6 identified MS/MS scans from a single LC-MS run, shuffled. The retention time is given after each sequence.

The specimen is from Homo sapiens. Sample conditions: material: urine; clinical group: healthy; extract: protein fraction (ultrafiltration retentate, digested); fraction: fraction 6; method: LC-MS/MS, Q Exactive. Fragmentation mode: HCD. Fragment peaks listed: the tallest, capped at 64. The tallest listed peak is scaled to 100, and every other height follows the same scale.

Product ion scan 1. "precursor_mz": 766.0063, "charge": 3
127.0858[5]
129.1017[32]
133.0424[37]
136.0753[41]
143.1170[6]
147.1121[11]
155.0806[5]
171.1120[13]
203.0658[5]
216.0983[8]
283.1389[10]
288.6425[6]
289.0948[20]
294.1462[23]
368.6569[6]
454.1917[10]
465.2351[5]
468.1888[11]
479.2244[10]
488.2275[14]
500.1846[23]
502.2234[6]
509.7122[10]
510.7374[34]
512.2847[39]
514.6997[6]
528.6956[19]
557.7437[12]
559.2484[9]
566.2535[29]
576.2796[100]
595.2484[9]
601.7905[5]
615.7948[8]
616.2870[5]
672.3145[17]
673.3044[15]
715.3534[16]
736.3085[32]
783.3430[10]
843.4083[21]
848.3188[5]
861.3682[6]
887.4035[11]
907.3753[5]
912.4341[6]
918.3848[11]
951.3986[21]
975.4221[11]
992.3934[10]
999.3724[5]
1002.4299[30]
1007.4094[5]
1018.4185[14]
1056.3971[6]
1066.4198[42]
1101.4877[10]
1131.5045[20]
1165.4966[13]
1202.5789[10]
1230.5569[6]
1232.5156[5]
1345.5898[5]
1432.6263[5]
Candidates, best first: {"LGLC[+57.0215]RDQC[+57.0215]QVDSQC[+57.0215]PGQM[+15.9949]K": "99%"}
Peak identities: 576.2796 (y5) | 1066.4198 (y9) | 133.0424 (immonium C(cam)) | 736.3085 (y6) | 129.1017 (y1-H2O) | 1002.4299 (y9-CH4SO) | 566.2535 (b9 2+) | 294.1462 (y2) | 843.4083 (b7) | 951.3986 (y8) | 289.0948 (int. QC[+57.0215]) | 1131.5045 (b9) | 672.3145 (y6-CH4SO) | 715.3534 (b6) | 673.3044 (b11 2+) | 1165.4966 (y10) | 171.1120 (b2) | 557.7437 (b9-NH3 2+) | 887.4035 (y8-CH4SO) | 147.1121 (y1) | 283.1389 (int. PGQ) | 1101.4877 (y10-CH4SO) | 479.2244 (y4) | 1202.5789 (a10) | 559.2484 (y5-NH3) | 216.0983 (int. SQ) | 615.7948 (b10 2+) | 502.2234 (b8 2+) | 1230.5569 (b10) | 368.6569 (y6 2+) | 143.1170 (a2) | 288.6425 (y5 2+) | 155.0806 (int. PG) | 203.0658 (int. DS) | 1345.5898 (b11) | 127.0858 (int. PG-CO) | 1432.6263 (b12)
Eluted at 19.5 min

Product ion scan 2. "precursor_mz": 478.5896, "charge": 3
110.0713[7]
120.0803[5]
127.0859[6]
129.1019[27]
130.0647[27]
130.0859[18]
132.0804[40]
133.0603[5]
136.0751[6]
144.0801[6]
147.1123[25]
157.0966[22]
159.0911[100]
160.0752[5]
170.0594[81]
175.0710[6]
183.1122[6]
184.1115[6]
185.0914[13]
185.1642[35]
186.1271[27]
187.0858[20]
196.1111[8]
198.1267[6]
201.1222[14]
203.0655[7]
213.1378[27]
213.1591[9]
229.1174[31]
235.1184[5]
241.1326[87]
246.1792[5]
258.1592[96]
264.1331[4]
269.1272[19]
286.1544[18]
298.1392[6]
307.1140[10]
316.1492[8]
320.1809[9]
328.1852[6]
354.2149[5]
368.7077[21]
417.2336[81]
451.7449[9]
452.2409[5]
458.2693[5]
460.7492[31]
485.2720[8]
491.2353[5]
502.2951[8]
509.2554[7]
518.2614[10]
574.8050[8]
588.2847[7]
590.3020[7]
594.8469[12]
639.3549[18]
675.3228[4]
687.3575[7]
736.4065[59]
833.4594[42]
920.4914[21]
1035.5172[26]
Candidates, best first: {"WVIDSPPHQQVK": "99%"}
Peak identities: 159.0911 (immonium W) | 258.1592 (a2) | 417.2336 (y7 2+) | 736.4065 (y6) | 833.4594 (y7) | 185.1642 (int. VI-CO) | 229.1174 (int. ID) | 460.7492 (y8 2+) | 129.1019 (y1-H2O) | 1035.5172 (y9) | 147.1123 (y1) | 157.0966 (int. SP-CO) | 920.4914 (y8) | 368.7077 (y6 2+) | 130.0859 (y1-NH3) | 639.3549 (y5) | 286.1544 (b2) | 201.1222 (int. ID-CO) | 185.0914 (int. SP) | 518.2614 (y9 2+) | 320.1809 (y5 2+) | 213.1591 (int. VI) | 451.7449 (y8-H2O 2+) | 502.2951 (y4) | 574.8050 (y10 2+) | 485.2720 (y4-NH3) | 316.1492 (int. IDS) | 687.3575 (int. PPHQQV) | 110.0713 (immonium H) | 588.2847 (int. PPHQQ) | 590.3020 (int. PHQQV) | 509.2554 (y9-H2O 2+) | 203.0655 (int. DS) | 328.1852 (int. VID) | 298.1392 (int. IDS-H2O) | 175.0710 (int. DS-CO) | 491.2353 (int. PHQQ) | 246.1792 (y2) | 235.1184 (int. PH) | 452.2409 (y8-NH3 2+)
Eluted at 25.2 min

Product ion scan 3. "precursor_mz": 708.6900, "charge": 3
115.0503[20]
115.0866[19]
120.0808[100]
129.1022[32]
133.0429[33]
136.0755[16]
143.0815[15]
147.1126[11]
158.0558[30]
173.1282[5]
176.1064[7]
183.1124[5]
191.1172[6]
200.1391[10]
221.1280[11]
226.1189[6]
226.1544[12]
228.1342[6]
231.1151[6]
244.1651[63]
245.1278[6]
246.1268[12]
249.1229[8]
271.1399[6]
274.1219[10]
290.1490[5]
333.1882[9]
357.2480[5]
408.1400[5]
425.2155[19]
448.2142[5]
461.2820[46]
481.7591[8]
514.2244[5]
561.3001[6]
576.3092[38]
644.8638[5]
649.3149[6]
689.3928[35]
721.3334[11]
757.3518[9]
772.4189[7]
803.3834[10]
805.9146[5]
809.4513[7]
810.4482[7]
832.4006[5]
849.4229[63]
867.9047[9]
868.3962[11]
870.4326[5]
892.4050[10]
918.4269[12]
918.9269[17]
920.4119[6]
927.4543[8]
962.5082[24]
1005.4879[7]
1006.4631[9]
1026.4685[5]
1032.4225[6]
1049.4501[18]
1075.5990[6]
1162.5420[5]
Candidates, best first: {"[+43.0058]-NLNEKDYELLC[+57.0215]LDGTRK": "90%"}
Peak identities: 849.4229 (y7) | 461.2820 (y4) | 576.3092 (y5) | 689.3928 (y6) | 133.0429 (immonium C(cam)) | 129.1022 (y1-H2O) | 158.0558 (b1) | 962.5082 (y8) | 425.2155 (y7 2+) | 1049.4501 (b8) | 136.0755 (immonium Y) | 246.1268 (int. LC[+57.0215]-CO) | 147.1126 (y1) | 200.1391 (int. LN-CO) | 274.1219 (int. LC[+57.0215]) | 757.3518 (b6) | 481.7591 (y8 2+) | 927.4543 (y15 2+) | 271.1399 (b2) | 1075.5990 (y9) | 228.1342 (int. LN) | 920.4119 (b7) | 1032.4225 (b8-NH3) | 1162.5420 (b9) | 805.9146 (y13 2+) | 514.2244 (b4) | 408.1400 (int. DYE) | 870.4326 (y14 2+)
Eluted at 33.4 min

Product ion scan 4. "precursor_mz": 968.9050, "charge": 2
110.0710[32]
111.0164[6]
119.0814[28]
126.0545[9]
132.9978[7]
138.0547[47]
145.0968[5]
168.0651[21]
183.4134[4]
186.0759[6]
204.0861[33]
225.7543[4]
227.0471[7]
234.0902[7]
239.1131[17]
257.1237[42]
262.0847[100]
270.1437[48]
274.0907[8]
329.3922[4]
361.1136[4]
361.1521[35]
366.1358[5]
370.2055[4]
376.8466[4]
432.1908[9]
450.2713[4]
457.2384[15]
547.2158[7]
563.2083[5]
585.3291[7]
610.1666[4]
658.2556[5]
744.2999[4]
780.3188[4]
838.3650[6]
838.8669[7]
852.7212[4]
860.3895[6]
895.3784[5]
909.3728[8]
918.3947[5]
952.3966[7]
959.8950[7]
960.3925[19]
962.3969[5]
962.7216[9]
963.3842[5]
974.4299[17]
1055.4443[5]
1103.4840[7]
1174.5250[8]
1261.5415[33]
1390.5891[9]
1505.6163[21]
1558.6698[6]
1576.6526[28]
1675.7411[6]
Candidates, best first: {"TC[+57.0215]VADESAENC[+57.0215]DKSLHT": "99%"}
Peak identities: 262.0847 (b2) | 257.1237 (y2) | 361.1521 (b3) | 1261.5415 (y11) | 110.0710 (immonium H) | 1576.6526 (y14) | 1505.6163 (y13) | 960.3925 (p-NH3 2+) | 974.4299 (y8) | 239.1131 (y2-H2O) | 457.2384 (y4) | 432.1908 (b4) | 1390.5891 (y12) | 909.3728 (b16 2+) | 1174.5250 (y10) | 838.8669 (y15 2+ M+1) | 234.0902 (a2) | 547.2158 (b5) | 585.3291 (y5) | 1103.4840 (y9) | 959.8950 (p-H2O 2+) | 838.3650 (y15 2+) | 1675.7411 (y15) | 860.3895 (y7) | 963.3842 (b9) | 658.2556 (b6-H2O) | 780.3188 (y14-NH3 2+) | 370.2055 (y3) | 744.2999 (y13-H2O 2+)
Eluted at 17.9 min

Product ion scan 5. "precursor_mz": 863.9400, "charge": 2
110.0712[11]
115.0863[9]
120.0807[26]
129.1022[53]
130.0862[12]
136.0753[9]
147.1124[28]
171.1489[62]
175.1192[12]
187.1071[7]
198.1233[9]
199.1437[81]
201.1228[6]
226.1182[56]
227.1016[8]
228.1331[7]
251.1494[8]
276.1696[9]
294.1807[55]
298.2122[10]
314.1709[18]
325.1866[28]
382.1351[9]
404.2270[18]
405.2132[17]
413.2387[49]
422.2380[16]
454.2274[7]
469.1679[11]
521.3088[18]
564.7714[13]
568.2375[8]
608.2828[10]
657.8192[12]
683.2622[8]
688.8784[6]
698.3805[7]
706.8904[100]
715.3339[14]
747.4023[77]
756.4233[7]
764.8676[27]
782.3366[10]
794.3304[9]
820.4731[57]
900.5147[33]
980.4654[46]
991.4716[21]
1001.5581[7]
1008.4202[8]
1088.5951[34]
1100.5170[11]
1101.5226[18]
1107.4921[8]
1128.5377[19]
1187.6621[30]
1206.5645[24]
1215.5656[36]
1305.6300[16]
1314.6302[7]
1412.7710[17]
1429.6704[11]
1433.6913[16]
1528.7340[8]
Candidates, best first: {"VVVDVSHEDPEVQFK": "99%"}
Peak identities: 199.1437 (b2) | 747.4023 (y6) | 171.1489 (a2) | 294.1807 (y2) | 129.1022 (y1-H2O) | 413.2387 (b4) | 980.4654 (b9) | 1215.5656 (y10) | 147.1124 (y1) | 764.8676 (y13 2+) | 120.0807 (immonium F) | 1206.5645 (b11) | 991.4716 (y8) | 1128.5377 (y9) | 314.1709 (int. VVD) | 404.2270 (y3-H2O) | 521.3088 (y4) | 405.2132 (y3-NH3) | 422.2380 (y3) | 1305.6300 (b12) | 1433.6913 (b13) | 715.3339 (y12 2+) | 564.7714 (y9 2+) | 657.8192 (y11 2+) | 130.0862 (y1-NH3) | 1429.6704 (y12) | 469.1679 (int. SHED) | 110.0712 (immonium H) | 298.2122 (b3) | 608.2828 (y10 2+) | 382.1351 (int. HED) | 276.1696 (y2-H2O) | 1528.7340 (y13) | 227.1016 (int. PE) | 228.1331 (int. VQ) | 454.2274 (int. PEVQ) | 1314.6302 (y11) | 187.1071 (int. VS)
Eluted at 27.8 min

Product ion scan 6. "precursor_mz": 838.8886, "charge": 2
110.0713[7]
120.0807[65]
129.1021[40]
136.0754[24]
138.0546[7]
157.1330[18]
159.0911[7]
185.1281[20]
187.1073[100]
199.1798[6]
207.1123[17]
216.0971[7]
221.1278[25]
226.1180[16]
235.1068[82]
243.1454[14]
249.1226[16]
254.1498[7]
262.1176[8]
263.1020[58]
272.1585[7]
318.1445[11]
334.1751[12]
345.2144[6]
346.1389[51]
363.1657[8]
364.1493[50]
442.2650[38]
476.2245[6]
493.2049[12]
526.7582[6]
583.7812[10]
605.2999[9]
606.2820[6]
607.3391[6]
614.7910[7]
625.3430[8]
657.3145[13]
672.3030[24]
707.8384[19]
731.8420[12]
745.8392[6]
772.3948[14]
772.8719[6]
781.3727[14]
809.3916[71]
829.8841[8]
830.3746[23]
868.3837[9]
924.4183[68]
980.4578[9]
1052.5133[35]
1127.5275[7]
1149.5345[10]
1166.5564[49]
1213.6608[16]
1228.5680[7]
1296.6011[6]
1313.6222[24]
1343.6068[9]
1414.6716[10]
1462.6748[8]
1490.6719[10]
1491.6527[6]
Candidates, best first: {"DFTFNKDGFRDFPA": "99%"}
Peak identities: 187.1073 (y2) | 235.1068 (a2) | 809.3916 (y7) | 924.4183 (y8) | 120.0807 (immonium F) | 263.1020 (b2) | 346.1389 (b3-H2O) | 364.1493 (b3) | 1166.5564 (y10) | 1052.5133 (y9) | 221.1278 (int. FT-CO) | 1313.6222 (y11) | 672.3030 (b11 2+) | 830.3746 (p-NH3 2+) | 707.8384 (y12 2+) | 249.1226 (int. FT) | 243.1454 (int. NK) | 781.3727 (y13 2+) | 657.3145 (y11 2+) | 493.2049 (b4-H2O) | 334.1751 (y3) | 1149.5345 (y10-NH3) | 583.7812 (y10 2+) | 1414.6716 (y12) | 1490.6719 (b12) | 605.2999 (y5) | 868.3837 (b7) | 1343.6068 (b11) | 363.1657 (int. TFN) | 262.1176 (int. FN) | 1462.6748 (a12) | 829.8841 (p-H2O 2+) | 614.7910 (b10 2+) | 1228.5680 (b10) | 1296.6011 (y11-NH3) | 476.2245 (int. DGFR) | 606.2820 (b10-NH3 2+) | 526.7582 (y9 2+) | 745.8392 (b12 2+)
Eluted at 37.3 min